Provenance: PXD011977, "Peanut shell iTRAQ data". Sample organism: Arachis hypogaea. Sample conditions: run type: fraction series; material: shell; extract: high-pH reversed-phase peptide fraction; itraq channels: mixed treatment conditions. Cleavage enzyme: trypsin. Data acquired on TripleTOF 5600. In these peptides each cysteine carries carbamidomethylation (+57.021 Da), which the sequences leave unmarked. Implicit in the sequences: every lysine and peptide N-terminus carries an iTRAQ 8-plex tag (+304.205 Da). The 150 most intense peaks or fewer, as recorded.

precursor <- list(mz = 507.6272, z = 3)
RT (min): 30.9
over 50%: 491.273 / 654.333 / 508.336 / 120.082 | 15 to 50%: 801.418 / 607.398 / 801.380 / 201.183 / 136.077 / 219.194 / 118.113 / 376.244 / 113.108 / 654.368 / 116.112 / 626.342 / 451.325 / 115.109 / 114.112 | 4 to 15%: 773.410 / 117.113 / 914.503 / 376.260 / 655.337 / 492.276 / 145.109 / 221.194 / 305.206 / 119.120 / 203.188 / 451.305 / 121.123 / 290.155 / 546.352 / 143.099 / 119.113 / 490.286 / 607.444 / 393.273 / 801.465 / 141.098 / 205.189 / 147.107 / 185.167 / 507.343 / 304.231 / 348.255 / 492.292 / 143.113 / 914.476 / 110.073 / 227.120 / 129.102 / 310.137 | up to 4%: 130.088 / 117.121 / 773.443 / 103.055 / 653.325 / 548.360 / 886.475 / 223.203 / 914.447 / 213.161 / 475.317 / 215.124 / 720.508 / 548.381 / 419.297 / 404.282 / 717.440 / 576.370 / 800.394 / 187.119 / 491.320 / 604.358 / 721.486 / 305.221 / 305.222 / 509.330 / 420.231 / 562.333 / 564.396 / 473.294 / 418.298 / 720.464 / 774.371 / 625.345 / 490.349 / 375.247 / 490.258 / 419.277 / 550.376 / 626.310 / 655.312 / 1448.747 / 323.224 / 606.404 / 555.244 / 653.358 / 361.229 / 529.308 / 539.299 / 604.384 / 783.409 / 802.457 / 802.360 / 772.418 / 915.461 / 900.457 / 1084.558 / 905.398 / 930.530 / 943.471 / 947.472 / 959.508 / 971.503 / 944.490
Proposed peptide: ADYFLVGK, probability 0.80
Measured neutral mass: 1519.860 Da
Assignments: 491.27 -> b2, 654.33 -> b3, 801.42 -> b4, 607.40 -> y3, 136.08 -> Y immonium, 118.11 -> tag reporter, 376.24 -> b1, 113.11 -> tag reporter, 116.11 -> tag reporter, 626.34 -> a3, 451.33 -> y1, 115.11 -> tag reporter, 114.11 -> tag reporter, 773.41 -> a4, 117.11 -> tag reporter, 914.50 -> b5, 655.34 -> b3 13C, 492.28 -> b2 13C, 119.12 -> tag reporter, 121.12 -> tag reporter, 119.11 -> tag reporter, 348.26 -> a1, 117.12 -> tag reporter, 491.32 -> y2-NH3, 783.41 -> b4-H2O